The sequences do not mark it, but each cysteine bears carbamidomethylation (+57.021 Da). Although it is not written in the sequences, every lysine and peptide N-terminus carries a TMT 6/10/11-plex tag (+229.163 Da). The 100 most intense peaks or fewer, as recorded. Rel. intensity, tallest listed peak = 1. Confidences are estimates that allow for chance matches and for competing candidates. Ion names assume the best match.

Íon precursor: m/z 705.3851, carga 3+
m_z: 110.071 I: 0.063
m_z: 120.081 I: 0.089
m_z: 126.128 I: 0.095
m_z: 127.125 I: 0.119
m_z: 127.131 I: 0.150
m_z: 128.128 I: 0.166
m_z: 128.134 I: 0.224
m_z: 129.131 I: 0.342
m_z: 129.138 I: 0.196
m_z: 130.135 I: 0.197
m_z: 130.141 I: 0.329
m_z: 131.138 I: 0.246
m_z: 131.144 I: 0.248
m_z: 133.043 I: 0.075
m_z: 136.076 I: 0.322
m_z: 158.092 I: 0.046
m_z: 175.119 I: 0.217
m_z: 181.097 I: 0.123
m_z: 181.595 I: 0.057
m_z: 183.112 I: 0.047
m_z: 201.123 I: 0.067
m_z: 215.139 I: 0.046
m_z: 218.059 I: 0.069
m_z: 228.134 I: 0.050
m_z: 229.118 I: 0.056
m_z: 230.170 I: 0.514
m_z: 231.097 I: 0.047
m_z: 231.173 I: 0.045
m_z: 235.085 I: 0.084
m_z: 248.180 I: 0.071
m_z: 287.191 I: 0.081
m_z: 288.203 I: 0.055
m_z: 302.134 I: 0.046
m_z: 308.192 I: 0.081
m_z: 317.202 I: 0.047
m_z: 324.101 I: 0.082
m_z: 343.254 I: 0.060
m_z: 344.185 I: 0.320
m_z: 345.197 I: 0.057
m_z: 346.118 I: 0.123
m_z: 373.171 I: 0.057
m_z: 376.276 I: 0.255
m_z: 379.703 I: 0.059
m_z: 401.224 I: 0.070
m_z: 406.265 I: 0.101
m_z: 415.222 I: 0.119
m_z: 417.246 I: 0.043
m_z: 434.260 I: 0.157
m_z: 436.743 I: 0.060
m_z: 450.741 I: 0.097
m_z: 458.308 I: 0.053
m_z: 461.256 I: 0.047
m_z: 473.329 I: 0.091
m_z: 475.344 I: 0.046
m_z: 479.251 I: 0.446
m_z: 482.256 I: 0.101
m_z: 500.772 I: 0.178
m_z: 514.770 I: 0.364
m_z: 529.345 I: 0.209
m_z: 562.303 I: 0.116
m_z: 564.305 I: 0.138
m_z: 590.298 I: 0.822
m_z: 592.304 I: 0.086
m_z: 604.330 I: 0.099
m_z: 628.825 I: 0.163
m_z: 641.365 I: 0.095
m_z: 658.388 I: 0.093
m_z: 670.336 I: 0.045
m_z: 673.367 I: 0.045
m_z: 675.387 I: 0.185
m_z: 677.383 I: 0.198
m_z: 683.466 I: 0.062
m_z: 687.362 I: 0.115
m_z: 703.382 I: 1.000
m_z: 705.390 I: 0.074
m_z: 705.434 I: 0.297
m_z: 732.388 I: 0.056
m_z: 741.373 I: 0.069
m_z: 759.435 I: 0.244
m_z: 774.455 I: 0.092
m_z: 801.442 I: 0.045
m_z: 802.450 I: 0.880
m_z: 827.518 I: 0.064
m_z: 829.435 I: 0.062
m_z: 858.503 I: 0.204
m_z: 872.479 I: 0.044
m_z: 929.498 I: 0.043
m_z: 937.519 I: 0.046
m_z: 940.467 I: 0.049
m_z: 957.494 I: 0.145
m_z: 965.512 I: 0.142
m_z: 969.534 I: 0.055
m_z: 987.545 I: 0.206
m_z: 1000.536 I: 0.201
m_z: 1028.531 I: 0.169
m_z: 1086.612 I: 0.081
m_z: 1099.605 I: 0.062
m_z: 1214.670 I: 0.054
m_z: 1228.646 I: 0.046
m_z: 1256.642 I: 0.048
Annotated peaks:
m/z 175.119: y(1) +R
m/z 458.308: y(4) +ALV
m/z 529.345: y(5) +A
m/z 658.388: y(6) +E
m/z 759.435: y(7) +T
m/z 858.503: y(8) +V
m/z 987.545: y(9) +E
m/z 1086.612: y(10) +V
m/z 1214.670: y(12) +GA
m/z 687.362: b(4)
m/z 344.185: b(4)^2
m/z 379.703: b(5)^2 +A
m/z 829.435: b(6) +A
m/z 415.222: b(6)^2
m/z 450.741: b(7)^2 +A
m/z 957.494: b(8) +G
m/z 479.251: b(8)^2
m/z 1028.531: b(9) +A
m/z 514.770: b(9)^2
m/z 564.305: b(10)^2 +V
m/z 1256.642: b(11) +E
m/z 628.825: b(11)^2
m/z 158.092: y(1)-NH3
m/z 641.365: y(6)-NH3
m/z 969.534: y(9)-H2O
m/z 670.336: b(4)-NH3
m/z 741.373: b(5)-NH3
m/z 940.467: b(8)-NH3
m/z 801.442: a(6)
m/z 929.498: a(8)
m/z 1000.536: a(9)
m/z 1228.646: a(11)
m/z 705.390: precursor^3
m/z 228.134: internal-GAV
m/z 302.134: internal-TEA
m/z 373.171: internal-TEAA
m/z 230.170: tag ion
m/z 126.128: reporter
m/z 127.125: reporter
m/z 127.131: reporter
m/z 128.128: reporter
m/z 128.134: reporter
m/z 129.131: reporter
m/z 129.138: reporter
m/z 130.135: reporter
m/z 130.141: reporter
m/z 131.138: reporter
m/z 131.144: reporter
m/z 231.173: tag ion+i
What it could be: {"REGDAAAGAVEVTEAALVR": 0.99}
Elemental formula: C86[13C]4H153N26[15N]O31; Monoisotopic mass: 2113.1330 Da; Bonds covered: 13 of 18; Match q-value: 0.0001; Neutral mass: 2113.133 Da

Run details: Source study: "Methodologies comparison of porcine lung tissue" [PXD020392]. Species: Sus scrofa domesticus. Conditions of this sample: material: lung tissue; tmt mix: control and hydrogen sulfide inhalation lung samples; fraction: fraction 4. The protein sample was treated with trypsin for digestion. The peptide ions were fragmented by HCD; the mass spectrometer was Orbitrap Fusion Lumos.